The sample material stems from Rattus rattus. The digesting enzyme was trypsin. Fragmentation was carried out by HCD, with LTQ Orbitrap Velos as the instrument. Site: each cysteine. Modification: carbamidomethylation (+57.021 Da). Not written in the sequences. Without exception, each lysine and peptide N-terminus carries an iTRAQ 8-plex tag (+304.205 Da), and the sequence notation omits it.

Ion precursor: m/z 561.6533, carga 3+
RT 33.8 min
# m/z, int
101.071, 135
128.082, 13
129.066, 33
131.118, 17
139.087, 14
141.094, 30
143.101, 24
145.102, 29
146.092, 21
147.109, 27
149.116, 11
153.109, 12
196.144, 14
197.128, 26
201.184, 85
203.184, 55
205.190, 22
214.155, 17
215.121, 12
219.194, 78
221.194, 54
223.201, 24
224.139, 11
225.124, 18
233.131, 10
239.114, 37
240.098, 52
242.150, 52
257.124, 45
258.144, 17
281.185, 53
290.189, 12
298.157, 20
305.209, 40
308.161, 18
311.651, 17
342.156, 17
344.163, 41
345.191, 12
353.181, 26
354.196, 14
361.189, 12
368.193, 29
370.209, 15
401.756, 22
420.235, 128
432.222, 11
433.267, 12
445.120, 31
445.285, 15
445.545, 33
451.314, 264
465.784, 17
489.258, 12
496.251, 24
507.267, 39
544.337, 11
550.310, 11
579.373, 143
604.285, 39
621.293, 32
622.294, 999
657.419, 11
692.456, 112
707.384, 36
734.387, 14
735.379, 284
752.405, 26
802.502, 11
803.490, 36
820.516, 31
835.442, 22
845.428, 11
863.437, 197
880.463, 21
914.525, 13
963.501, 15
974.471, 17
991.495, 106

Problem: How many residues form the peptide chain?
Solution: The peptide has 9 residues.

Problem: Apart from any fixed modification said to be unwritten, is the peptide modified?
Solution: No modification to report.

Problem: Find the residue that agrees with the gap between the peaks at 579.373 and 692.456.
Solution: The interval measures 113.083 and matches leucine or isoleucine (L/I), residue mass 113.084.

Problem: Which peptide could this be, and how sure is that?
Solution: DSDIQQLQK
Estimated confidence: 99%
Alternatives: n/a

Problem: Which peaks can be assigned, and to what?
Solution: 101.071 -> immonium Q | 214.155 -> internal IQ-CO | 242.150 -> internal IQ | 257.124 -> internal QQ | 290.189 -> y2++ | 305.209 -> whole tag | 370.209 -> internal IQQ | 420.235 -> b1 | 451.314 -> y1 | 489.258 -> b2-H2O | 507.267 -> b2 | 579.373 -> y2 | 604.285 -> b3-H2O | 622.294 -> b3 | 692.456 -> y3 | 707.384 -> a4 | 735.379 -> b4 | 802.502 -> y4-H2O | 803.490 -> y4-NH3 | 820.516 -> y4 | 835.442 -> a5 | 845.428 -> b5-H2O | 863.437 -> b5 | 963.501 -> a6 | 974.471 -> b6-NH3 | 991.495 -> b6

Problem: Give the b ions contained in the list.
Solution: b1, b2, b3, b4, b5 and b6.